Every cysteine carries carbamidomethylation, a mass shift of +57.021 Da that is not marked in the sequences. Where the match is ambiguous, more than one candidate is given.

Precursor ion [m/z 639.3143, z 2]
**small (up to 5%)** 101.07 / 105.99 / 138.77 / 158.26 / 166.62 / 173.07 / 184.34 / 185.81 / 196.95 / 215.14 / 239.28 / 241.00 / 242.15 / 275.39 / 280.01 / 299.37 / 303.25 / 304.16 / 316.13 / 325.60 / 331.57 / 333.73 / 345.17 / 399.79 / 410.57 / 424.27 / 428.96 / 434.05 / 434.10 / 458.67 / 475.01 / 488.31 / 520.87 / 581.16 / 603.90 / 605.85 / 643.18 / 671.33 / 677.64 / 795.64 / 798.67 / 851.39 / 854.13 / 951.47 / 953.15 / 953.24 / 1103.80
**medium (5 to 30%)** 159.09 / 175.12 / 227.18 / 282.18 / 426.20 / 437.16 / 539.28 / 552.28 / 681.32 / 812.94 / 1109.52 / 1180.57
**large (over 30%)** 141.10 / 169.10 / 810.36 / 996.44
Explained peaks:
* 175.12 = y1+ +R
* 304.16 = y2+ +E
* 552.28 = y4+ +FT
* 681.32 = y5+ +E
* 810.36 = y6+ +E
* 996.44 = y7+ +W
* 1109.52 = y8+ +I
* 1180.57 = y9+ +A
* 169.10 = b2+ +PA
* 282.18 = b3+ +I
* 141.10 = a2+
* 316.13 = internal WE
* 159.09 = Imm-W
Match: PAIWEEFTER
Reliability: confident
Runners-up: none
Elemental formula: C59H84N14O18
Monoisotopic mass: 1276.6088 Da
Error: +4.1 ppm
Bond coverage: 8 of 9
Source protein: Long-chain fatty acid transport protein 1 (SLC27A1, Q6PCB7)
Species: Homo sapiens
Measured neutral mass: 1276.614 Da

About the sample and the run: Sample: Homo sapiens. Recorded for this sample: clinical group: histologically normal; time: adult; material: heart; extract: basic reversed-phase peptide fractionation; method: basic reversed-phase fractionation, LTQ Orbitrap Velos; fraction: 09. Proteins were subjected to digestion with trypsin. Fragmentation was carried out by HCD.